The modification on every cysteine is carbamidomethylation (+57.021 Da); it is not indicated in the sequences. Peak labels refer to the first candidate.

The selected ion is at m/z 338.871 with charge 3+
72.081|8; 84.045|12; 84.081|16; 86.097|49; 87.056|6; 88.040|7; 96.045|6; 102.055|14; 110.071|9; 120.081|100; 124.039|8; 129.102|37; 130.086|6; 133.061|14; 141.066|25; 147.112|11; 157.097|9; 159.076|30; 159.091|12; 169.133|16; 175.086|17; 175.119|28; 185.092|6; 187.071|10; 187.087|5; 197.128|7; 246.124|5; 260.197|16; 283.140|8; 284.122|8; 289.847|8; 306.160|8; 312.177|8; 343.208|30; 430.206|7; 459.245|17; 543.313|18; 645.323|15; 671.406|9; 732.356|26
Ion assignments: 72.081 = V immonium | 84.081 = K-NH3 immonium | 86.097 = L/I immonium | 88.040 = D immonium | 120.081 = F immonium | 129.102 = y1-H2O | 130.086 = y1-NH3 | 147.112 = y1 | 260.197 = y2 | 289.847 = y8(3+) | 312.177 = b6-NH3(2+) | 543.313 = y5 | 671.406 = y6
Leading candidate: FPVKPADLK
Assignment confidence: 99%
Molecular formula: C49H79N11O12; Monoisotopic mass: 1013.5910 Da; Backbone bonds with an ion: 5 of 8; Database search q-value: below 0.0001; Protein match: Cullin-4B (Cul4b, A2A432); Species: Mus musculus; Observed mass: 1013.591 Da; Order taken from the database: P2-V3, P5-D7
Likely co-fragmented peptide: GEPSWFHR, 3+, precursor 339.16. Ions: 175.119 = y1 | 187.071 = b2 | 284.122 = b3 | 459.245 = y3 | 645.323 = y4 | 732.356 = y5

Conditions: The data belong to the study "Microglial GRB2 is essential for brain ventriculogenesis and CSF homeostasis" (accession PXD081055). The biological source of the sample is Mus musculus. Digested with trypsin. Fragment spectra were generated by HCD and measured on Q Exactive Plus.